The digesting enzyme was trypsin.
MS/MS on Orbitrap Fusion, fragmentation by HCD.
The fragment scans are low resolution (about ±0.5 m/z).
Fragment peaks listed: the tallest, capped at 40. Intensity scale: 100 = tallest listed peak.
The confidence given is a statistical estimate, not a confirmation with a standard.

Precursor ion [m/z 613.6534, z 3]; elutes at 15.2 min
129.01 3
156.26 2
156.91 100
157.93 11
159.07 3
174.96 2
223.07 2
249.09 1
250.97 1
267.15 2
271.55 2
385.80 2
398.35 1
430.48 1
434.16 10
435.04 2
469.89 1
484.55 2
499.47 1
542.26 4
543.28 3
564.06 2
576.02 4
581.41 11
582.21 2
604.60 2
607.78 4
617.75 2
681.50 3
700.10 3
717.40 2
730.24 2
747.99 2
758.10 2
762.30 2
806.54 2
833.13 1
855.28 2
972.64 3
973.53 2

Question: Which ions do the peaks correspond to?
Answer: 156.91: y1-H2O, 223.07: y5^2, 434.16: b8^2, 542.26: y6, 607.78: prec-H2O^3, 717.40: b14-H2O^2, 730.24: y8, 747.99: y15^2, 972.64: y10, 973.53: y10 isotope

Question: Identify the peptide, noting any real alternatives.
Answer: STRGPRPDLETSPGAAAR
Estimated confidence: 0.99